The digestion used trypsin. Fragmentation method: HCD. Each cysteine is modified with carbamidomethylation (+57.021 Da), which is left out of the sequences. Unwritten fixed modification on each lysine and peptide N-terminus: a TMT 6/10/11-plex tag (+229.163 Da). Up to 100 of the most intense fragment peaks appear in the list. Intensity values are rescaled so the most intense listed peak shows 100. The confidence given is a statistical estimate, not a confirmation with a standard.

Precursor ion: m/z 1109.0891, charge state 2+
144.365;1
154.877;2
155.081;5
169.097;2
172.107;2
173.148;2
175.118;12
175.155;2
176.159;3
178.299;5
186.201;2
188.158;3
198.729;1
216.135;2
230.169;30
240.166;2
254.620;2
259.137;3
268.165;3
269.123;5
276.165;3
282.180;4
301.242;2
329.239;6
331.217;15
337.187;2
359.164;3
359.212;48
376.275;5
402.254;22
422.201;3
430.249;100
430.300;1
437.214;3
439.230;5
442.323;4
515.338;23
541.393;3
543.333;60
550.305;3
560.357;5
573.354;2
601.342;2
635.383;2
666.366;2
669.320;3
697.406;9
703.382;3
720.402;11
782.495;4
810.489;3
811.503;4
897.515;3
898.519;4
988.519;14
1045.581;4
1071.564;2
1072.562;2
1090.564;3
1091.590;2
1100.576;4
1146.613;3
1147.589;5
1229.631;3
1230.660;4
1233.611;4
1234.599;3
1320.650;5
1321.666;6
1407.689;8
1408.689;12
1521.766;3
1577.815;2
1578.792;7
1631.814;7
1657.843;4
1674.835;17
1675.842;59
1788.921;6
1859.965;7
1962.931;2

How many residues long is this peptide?
Number of residues: 20.

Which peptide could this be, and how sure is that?
1. EALPGLSSSGTPGNPALYTR	very strong, 99%

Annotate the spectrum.
175.118 [y1], 276.165 [y2], 439.230 [y3], 720.402 [y6], 988.519 [y9], 1233.611 [y12], 1320.650 [y13], 1407.689 [y14], 1674.835 [y17], 359.212 [b1], 430.249 [b2], 543.333 [b3], 697.406 [b5], 810.489 [b6], 897.515 [b7], 259.137 [y2-NH3], 422.201 [y3-NH3], 703.382 [y6-NH3], 1071.564 [y10-H2O], 331.217 [a1], 402.254 [a2], 515.338 [a3], 782.495 [a6], 1100.576 [parent-NH3²⁺], 155.081 [int PG], 169.097 [int PA], 268.165 [int LPG], 269.123 [int PGN], 282.180 [int ALP], 437.214 [int PGNPA], 230.169 [intact tag], 1072.562 [y10-H2O iso1], 1408.689 [y14 iso1]

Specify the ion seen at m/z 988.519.
The peak at m/z 988.519 belongs to y9, i.e. the last 9 residues (PGNPALYTR), charge 1+.

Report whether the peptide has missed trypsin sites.
No.

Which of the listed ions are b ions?
b1, b2, b3, b5, b6 and b7.

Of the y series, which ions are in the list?
y1, y2, y3, y6, y9, y12, y13, y14 and y17.